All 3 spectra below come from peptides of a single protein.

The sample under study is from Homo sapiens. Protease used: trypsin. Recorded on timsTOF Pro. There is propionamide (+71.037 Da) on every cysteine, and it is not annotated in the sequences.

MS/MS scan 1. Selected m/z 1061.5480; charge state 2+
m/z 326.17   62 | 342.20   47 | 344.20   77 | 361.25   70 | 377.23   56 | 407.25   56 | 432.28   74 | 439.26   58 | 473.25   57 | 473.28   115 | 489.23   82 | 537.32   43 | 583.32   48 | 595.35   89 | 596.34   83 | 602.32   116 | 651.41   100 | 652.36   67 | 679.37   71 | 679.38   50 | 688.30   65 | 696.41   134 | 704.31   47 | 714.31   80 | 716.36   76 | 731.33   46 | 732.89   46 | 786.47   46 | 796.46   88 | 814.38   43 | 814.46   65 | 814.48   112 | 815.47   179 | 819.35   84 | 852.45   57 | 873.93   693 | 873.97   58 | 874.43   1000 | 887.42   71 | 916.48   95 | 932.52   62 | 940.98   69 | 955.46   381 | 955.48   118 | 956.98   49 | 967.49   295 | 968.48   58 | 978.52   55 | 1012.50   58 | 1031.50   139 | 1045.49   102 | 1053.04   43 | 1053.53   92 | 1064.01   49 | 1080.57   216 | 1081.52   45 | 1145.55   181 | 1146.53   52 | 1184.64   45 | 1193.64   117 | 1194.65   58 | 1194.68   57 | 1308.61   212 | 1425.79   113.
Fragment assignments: 874.43 is y15²⁺ 13C, 873.93 is y15²⁺, 955.46 is y16²⁺, 1308.61 is y11, 1145.55 is y10, 1031.50 is y9, 602.32 is internal-PLDLY, 473.28 is b4, 814.48 is b7, 916.48 is y8, 1053.53 is precursor-NH3²⁺ 13C, 595.35 is y5, 796.46 is b7-H2O, 489.23 is internal-YPLD, 716.36 is internal-PLDLYN, 432.28 is y4, 361.25 is y3, 326.17 is internal-PLD, 439.26 is internal-PLDL, 342.20 is internal-LDL, 786.47 is a7, 1053.04 is precursor-NH3²⁺
Assignment: VLYPLDLYNDSAYYALTK
Est. probability: 99%

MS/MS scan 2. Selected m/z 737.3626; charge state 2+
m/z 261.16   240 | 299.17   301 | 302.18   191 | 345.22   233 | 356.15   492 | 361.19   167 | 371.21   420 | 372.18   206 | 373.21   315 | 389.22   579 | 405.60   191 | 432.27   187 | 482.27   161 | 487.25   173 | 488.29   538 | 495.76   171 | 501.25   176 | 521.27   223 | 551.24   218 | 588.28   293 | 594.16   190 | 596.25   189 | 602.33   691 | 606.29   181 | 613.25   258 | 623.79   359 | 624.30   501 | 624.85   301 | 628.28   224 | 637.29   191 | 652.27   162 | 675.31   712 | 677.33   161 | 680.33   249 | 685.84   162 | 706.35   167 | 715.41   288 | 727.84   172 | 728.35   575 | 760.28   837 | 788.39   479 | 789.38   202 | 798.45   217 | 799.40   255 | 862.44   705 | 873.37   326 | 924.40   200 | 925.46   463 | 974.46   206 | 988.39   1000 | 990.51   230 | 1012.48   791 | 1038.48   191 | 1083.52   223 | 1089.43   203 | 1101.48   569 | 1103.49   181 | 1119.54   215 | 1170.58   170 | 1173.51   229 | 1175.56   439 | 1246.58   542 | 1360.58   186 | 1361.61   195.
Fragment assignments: 1012.48 is y8, 675.31 is y5, 728.35 is precursor-H2O²⁺, 1246.58 is y10, 624.30 is y10²⁺ 13C, 788.39 is y6, 925.46 is y7, 1175.56 is y9, 623.79 is y10²⁺, 299.17 is b3, 588.28 is y9²⁺, 799.40 is b7, 680.33 is y11²⁺
Assignment: NIAYSHIYSSYR
Est. probability: 99%

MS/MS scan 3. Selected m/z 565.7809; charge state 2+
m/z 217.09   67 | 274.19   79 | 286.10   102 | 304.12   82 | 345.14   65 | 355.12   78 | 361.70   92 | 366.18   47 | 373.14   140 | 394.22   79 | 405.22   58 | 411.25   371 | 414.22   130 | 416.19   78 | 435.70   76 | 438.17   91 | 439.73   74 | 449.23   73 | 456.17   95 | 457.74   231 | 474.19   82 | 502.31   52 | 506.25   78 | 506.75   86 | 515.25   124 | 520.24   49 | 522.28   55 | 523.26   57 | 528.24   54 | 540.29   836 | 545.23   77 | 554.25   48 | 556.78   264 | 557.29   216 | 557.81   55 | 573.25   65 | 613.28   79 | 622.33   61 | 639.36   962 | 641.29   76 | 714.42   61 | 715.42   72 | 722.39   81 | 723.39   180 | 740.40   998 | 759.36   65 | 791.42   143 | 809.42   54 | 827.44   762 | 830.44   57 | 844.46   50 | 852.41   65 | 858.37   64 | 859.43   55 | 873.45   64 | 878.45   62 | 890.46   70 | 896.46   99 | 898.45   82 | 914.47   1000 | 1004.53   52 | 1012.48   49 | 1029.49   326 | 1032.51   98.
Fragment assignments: 914.47 is y8, 740.40 is y6, 639.36 is y5, 540.29 is y4, 827.44 is y7, 411.25 is y3, 1029.49 is y9, 556.78 is precursor-H2O²⁺, 457.74 is y8²⁺, 723.39 is y6-NH3, 373.14 is b4-H2O, 414.22 is y7²⁺, 515.25 is y9²⁺, 286.10 is b3-H2O, 896.46 is y8-H2O, 361.70 is y6-H2O²⁺, 506.75 is y9-H2O²⁺ 13C, 474.19 is b5-H2O, 304.12 is b3, 722.39 is y6-H2O, 394.22 is y3-NH3, 274.19 is y2, 506.25 is y9-H2O²⁺, 217.09 is b2, 573.25 is b6-H2O, 622.33 is y5-NH3, 405.22 is y7-H2O²⁺, 523.26 is y4-NH3, 522.28 is y4-H2O, 809.42 is y7-H2O, 1012.48 is y9-NH3, 366.18 is internal-VEH
Assignment: TDSSTVEHVR
Est. probability: 99%

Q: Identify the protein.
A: Cytoplasmic FMR1-interacting protein 2 (CYFIP2, Q96F07).

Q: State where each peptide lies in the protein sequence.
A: VLYPLDLYNDSAYYALTK (688-705), NIAYSHIYSSYR (919-930), TDSSTVEHVR (1255-1264).

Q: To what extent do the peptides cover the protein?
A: 40 of its 1278 residues (3%).